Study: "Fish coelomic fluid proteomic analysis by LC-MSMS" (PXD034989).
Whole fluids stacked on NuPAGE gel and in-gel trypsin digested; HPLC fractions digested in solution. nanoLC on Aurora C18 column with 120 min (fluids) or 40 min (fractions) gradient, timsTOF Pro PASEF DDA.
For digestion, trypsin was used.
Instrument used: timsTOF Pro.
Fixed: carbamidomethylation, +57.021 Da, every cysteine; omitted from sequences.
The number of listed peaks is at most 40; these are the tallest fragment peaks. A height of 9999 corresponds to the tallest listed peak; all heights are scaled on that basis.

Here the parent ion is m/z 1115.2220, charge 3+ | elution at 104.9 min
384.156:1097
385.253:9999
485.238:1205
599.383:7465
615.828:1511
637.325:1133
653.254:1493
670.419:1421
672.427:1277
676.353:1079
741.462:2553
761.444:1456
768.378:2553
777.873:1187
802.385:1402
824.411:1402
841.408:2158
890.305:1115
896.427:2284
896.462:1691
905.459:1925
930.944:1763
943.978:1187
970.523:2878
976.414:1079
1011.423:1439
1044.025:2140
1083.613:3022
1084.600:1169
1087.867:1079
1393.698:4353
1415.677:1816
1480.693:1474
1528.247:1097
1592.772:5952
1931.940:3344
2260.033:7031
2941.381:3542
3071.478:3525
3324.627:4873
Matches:
1) ALKFDIYQSPLM(+15.99)IGAAGSAYM(+15.99)INDAATILPR (fairly confident)
Formula: C150H239N37O45S2
Precursor mass error: -16.5 ppm
Intensity explained: 39%
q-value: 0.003
Marked peaks:
384.156:1097 "?"
385.253:9999 "y3"
485.238:1205 "?"
599.383:7465 "y5"
615.828:1511 "y11(2+)"
637.325:1133 "?"
653.254:1493 "?"
670.419:1421 "y6"
672.427:1277 "?"
676.353:1079 "?"
741.462:2553 "y7"
761.444:1456 "?"
768.378:2553 "?"
777.873:1187 "?"
802.385:1402 "?"
824.411:1402 "b15-17(2+)"
841.408:2158 "?"
890.305:1115 "?"
896.427:2284 "?"
896.462:1691 "?"
905.459:1925 "?"
930.944:1763 "?"
943.978:1187 "?"
970.523:2878 "y9"
976.414:1079 "?"
1011.423:1439 "?"
1044.025:2140 "?"
1083.613:3022 "y10"
1084.600:1169 "?"
1087.867:1079 "?"
1393.698:4353 "y12"
1415.677:1816 "?"
1480.693:1474 "?"
1528.247:1097 "b29-17(2+)"
1592.772:5952 "?"
1931.940:3344 "?"
2260.033:7031 "?"
2941.381:3542 "b28-18"
3071.478:3525 "?"
3324.627:4873 "?"